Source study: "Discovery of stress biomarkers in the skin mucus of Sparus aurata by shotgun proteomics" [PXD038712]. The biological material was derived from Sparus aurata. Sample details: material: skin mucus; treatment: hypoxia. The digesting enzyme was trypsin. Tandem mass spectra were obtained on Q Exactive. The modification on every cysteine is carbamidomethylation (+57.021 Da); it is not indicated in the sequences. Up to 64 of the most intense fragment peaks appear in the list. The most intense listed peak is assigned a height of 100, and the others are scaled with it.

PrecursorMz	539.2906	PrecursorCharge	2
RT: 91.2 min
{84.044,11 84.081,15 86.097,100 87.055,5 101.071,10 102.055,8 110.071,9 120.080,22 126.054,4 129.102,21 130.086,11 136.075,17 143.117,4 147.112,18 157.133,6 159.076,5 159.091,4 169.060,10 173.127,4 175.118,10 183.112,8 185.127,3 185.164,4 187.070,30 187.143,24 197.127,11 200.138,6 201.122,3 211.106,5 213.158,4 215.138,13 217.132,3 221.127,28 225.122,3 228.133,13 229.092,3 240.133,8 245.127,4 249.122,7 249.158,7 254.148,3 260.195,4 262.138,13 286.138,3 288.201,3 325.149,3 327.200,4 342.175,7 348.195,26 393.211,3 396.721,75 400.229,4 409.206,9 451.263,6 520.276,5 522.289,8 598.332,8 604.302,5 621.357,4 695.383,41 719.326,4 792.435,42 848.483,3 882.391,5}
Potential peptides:
#1 EGVPPFYIR | 0.99
Source protein: Eukaryotic translation initiation factor 3 subunit C (EIF3C, A0A671YKL5)
Residues: 99-107
Protein's organism: Sparus aurata
Observed mass: 1076.567 Da
Peak labels: 84.04: Imm-E-H2O, 86.10: Imm-L/I, 102.06: a1, 120.08: Imm-F, 136.08: Imm-Y, 159.08: a2, 169.06: b2-H2O, 175.12: y1, 187.07: b2, 197.13: VP internal, 217.13: PF-CO internal, 245.13: PF internal, 254.15: GVP internal, 286.14: b3, 288.20: y2, 348.20: y5++, 396.72: y6++, 451.26: y3, 598.33: y4, 695.38: y5, 792.44: y6
Looks chimeric with: LNNLVLFDK (2+), giving 147.11: y1, 228.13: b2, 262.14: y2, 342.18: b3, 409.21: y3, 522.29: y4, 621.36: y5, 848.48: y7